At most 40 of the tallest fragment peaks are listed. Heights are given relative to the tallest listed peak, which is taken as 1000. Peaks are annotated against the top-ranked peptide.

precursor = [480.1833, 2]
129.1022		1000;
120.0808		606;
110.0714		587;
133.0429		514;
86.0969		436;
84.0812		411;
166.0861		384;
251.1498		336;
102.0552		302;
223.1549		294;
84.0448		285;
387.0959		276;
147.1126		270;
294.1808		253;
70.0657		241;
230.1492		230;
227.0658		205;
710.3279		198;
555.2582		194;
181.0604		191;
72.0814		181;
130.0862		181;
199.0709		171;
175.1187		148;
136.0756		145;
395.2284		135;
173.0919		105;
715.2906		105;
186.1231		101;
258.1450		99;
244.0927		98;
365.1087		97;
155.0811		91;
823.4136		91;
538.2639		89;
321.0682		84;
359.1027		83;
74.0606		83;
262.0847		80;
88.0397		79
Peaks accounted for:
  166.0861 y1
  294.1808 y2
  395.2284 y3
  555.2582 y4
  715.2906 y5
  227.0658 b2-H2O
  387.0959 b3-H2O
  102.0552 a1
  74.0606 Imm-T
  84.0448 Imm-E-H2O
  84.0812 Imm-K-NH3
  88.0397 Imm-D
  120.0808 Imm-F
  133.0429 Imm-C(cam)
ID: EDC(cam)C(cam)TKF
ID confidence: high, 99%
Chemical formula: C38H58N10O15S2
Monoisotopic mass: 958.3525 Da
Explained intensity: 41%
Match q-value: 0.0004
From protein: Isoform 2 of Neuronal membrane glycoprotein M6-b (Gpm6b, P35803-2)
Residues: 299-305
Taxon: Mus musculus
Measured neutral mass: 958.352 Da
Order not fixed by the main ion series: E1-D2

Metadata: The sample was taken from Mus musculus. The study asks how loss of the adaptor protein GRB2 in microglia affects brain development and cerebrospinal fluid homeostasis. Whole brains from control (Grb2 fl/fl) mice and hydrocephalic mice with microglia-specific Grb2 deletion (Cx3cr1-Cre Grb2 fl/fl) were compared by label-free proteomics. Sample details: material: whole brain; genotype: wild type (Grb2 fl/fl control). Protein digestion was performed with trypsin. MS/MS on Q Exactive Plus, fragmentation by HCD.